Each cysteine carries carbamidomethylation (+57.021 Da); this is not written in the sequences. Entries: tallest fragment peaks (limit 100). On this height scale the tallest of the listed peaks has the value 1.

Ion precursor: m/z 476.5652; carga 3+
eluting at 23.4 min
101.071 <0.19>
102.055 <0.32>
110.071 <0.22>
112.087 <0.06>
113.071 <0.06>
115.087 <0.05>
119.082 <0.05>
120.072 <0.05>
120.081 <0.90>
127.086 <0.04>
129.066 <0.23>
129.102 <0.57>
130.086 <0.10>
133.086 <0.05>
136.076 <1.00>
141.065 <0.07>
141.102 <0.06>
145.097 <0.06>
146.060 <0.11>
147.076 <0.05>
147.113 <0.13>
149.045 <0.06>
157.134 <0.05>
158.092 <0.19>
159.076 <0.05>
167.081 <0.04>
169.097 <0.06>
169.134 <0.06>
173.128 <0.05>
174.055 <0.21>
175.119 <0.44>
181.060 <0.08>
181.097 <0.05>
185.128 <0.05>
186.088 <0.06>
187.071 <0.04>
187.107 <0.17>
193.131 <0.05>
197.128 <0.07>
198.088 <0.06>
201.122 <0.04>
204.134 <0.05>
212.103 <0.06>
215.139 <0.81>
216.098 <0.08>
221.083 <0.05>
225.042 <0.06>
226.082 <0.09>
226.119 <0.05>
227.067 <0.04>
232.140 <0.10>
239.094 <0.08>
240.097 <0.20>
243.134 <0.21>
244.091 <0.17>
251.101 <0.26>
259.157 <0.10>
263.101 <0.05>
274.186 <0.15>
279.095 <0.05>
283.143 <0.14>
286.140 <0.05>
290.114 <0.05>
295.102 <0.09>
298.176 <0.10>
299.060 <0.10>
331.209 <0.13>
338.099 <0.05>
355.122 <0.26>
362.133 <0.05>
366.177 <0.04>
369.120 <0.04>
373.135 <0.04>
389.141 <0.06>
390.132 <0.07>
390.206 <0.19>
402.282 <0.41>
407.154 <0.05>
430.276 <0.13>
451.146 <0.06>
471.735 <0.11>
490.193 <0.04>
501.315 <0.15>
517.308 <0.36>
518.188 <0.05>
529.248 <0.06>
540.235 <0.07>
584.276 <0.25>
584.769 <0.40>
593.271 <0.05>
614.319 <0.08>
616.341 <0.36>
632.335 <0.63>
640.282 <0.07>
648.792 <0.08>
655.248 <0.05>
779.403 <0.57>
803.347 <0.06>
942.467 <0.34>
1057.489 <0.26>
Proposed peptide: LEQDYFDDKVR (prob. 0.99)
PTMs: none | Elemental formula: C63H94N16O22 | Precursor error: +0.6 ppm | Intensity explained: 61% | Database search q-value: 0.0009 | From protein: UDP-galactopyranose mutase (glf, E6MFA2) | Residues: 210-220 | Species: Pseudoramibacter alactolyticus | Measured neutral mass: 1426.674 Da
Fragment ions: [(175.119, "y1 +R"), (274.186, "y2 +V"), (402.282, "y3 +K"), (517.308, "y4 +D"), (259.157, "y4(2+)"), (632.335, "y5 +D"), (779.403, "y6 +F"), (390.206, "y6(2+)"), (942.467, "y7 +Y"), (471.735, "y7(2+)"), (1057.489, "y8 +D"), (529.248, "y8(2+)"), (593.271, "y9(2+) +Q"), (243.134, "b2 +LE"), (158.092, "y1-17"), (193.131, "y3-17(2+)"), (614.319, "y5-18"), (584.276, "y9-18(2+)"), (584.769, "y9-17(2+)"), (648.792, "y10-18(2+)"), (215.139, "a2"), (216.098, "internal-QD-28"), (244.091, "internal-QD"), (251.101, "internal-DY-28"), (263.101, "internal-FD"), (279.095, "internal-DY"), (355.122, "internal-EQD-18"), (373.135, "internal-EQD"), (407.154, "internal-QDY"), (101.071, "Q immonium"), (102.055, "E immonium"), (112.087, "R-17 immonium"), (120.081, "F immonium"), (136.076, "Y immonium")]

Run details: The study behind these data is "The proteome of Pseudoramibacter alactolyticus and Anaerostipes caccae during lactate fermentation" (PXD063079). The study's record names Anaerostipes caccae and Pseudoramibacter alactolyticus. Recorded for this sample: material: cells; time: mid-exponential phase. The digest was prepared with trypsin. How were the spectra acquired? On Q Exactive, using HCD.